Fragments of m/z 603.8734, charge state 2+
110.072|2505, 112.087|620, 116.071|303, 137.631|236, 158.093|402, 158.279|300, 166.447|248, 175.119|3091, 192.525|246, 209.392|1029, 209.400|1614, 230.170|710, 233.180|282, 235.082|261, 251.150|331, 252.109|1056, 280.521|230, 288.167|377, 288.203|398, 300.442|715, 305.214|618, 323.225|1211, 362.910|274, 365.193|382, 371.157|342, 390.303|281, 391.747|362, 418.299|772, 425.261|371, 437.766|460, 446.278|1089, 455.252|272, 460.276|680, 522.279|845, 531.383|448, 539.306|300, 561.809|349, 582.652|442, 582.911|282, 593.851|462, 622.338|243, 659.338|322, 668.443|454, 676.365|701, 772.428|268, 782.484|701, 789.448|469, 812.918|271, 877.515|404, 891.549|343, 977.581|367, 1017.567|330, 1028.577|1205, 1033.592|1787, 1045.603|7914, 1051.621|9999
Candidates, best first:
- (+304.21)-LLHNHLR (confident)
Modified residues: a TMTpro tag on the N-terminus
Calculated monoisotopic mass: 1205.7318 Da
Error: +0.4 ppm
Explained intensity: 29%
Bond coverage: 6 of 6
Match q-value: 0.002
From protein: CLIP-associating protein 2 (CLASP2, O75122)
Position in protein: 874-880
Neutral mass: 1205.732 Da
Residues whose order the peaks leave open: none
Annotation: 110.072 immonium H; 112.087 immonium R-NH3; 158.093 y1-NH3; 175.119 y1; 288.203 y2; 305.214 whole tag; 365.193 LHN internal; 390.303 a1; 391.747 b4²⁺; 418.299 b1; 425.261 y3; 460.276 b5²⁺; 522.279 y4-NH3; 531.383 b2; 539.306 y4; 659.338 y5-NH3; 668.443 b3; 676.365 y5; 772.428 y6-NH3; 782.484 b4; 789.448 y6

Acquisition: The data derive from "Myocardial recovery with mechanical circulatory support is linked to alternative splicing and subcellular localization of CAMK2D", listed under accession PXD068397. Material from Homo sapiens was analysed. The peptides come from proteins digested with trypsin. The instrument in this experiment was Q Exactive HF-X. Note that fragments of known charge are reported as if singly charged.